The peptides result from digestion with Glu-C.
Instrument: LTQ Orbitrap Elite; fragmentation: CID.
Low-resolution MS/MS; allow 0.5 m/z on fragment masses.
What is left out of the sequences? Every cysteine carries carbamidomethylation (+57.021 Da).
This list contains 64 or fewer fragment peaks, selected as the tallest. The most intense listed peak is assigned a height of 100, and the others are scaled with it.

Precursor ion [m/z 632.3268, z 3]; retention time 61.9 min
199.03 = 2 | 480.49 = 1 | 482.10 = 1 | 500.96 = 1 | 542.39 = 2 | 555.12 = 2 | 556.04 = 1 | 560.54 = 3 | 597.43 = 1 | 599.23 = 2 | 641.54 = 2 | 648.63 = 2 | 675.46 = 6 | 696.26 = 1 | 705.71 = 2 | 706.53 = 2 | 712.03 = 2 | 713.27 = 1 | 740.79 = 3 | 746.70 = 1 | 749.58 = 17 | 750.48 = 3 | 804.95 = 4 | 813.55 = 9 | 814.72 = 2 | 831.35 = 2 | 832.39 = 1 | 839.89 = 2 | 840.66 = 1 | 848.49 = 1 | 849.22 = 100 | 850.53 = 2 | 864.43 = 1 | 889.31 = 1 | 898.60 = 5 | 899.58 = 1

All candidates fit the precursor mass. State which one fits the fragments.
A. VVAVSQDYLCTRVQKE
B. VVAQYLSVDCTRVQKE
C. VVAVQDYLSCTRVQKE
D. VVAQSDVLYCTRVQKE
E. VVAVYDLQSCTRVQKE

D, i.e. VVAQSDVLYCTRVQKE.

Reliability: 99%
Annotation:
199.03	b2
648.63	y10++
705.71	y11++
749.58	y12++
813.55	y13++
849.22	y14++
898.60	y15++